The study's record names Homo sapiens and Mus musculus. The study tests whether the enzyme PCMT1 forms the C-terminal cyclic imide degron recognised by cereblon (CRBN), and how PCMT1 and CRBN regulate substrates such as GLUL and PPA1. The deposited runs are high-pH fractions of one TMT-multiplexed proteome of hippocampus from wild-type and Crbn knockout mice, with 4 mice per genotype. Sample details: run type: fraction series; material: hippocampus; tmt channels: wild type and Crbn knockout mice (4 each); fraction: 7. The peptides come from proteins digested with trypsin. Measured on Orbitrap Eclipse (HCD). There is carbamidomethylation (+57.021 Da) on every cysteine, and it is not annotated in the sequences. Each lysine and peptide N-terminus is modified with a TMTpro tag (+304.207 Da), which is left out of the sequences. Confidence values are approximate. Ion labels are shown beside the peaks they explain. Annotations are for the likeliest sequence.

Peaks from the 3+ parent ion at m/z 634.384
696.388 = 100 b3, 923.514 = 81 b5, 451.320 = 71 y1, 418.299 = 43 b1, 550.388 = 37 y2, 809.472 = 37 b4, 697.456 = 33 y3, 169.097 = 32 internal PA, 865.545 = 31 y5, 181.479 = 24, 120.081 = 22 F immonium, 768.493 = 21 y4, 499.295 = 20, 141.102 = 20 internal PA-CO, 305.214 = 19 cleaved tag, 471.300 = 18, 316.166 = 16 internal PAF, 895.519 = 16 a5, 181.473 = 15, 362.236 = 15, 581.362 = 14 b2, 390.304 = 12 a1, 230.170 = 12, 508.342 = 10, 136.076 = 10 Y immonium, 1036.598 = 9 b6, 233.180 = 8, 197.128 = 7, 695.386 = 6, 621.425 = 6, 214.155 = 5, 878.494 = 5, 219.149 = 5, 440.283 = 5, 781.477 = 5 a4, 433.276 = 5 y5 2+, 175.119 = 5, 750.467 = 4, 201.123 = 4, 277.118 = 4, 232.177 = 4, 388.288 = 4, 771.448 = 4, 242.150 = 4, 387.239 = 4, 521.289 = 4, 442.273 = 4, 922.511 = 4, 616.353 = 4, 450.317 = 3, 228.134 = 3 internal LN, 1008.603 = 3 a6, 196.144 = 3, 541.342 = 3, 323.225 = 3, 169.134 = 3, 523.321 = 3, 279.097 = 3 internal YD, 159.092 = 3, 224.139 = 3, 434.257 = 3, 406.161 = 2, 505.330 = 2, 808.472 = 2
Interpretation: IYDLNIPAFVK 99%
Chemical formula: C79[13C]14H147N15[15N]4O22 | Bonds covered: 10 of 10 | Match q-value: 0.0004 | Measured neutral mass: 1900.130 Da